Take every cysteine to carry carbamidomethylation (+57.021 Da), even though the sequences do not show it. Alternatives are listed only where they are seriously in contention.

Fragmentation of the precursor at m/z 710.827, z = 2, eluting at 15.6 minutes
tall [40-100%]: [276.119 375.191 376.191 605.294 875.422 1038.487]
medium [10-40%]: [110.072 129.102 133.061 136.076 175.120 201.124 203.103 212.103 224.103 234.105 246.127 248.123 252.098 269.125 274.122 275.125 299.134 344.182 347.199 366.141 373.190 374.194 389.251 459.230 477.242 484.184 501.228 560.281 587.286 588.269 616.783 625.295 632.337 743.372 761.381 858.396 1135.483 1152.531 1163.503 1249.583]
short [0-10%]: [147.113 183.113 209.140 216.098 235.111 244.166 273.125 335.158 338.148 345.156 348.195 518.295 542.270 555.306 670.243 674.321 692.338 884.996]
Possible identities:
- NGPNYNENETIR (confidence 99%)
PTMs: none
Molecular formula: C58H89N19O23
Explained intensity: 38%
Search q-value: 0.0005
Observed mass: 1419.639 Da
Cleavage: one end was not made by the enzyme
Fragment annotation: 175.12: y1, 389.25: y3, 518.30: y4, 632.34: y5, 761.38: y6, 875.42: y7, 1038.49: y8, 1152.53: y9, 1249.58: y10, 625.30: y10^2+, 269.13: b3, 743.37: y6-H2O, 858.40: y7-NH3, 616.78: y10-NH3^2+, 252.10: b3-NH3, 366.14: b4-NH3, 344.18: internal ETI, 136.08: immonium Y

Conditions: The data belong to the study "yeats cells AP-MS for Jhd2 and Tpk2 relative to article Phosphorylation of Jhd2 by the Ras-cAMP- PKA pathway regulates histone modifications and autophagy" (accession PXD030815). The origin of the sample is Saccharomyces cerevisiae. Sample details: material: affinity-purified protein complexes from cell lysate; medium: YPD rich medium; time: grown to OD600 1.0; extract: anti-FLAG or IgG bead affinity purification, on-bead trypsin digest. Cleavage enzyme: trypsin. The instrument in this experiment was Q Exactive HF; ions were fragmented by HCD.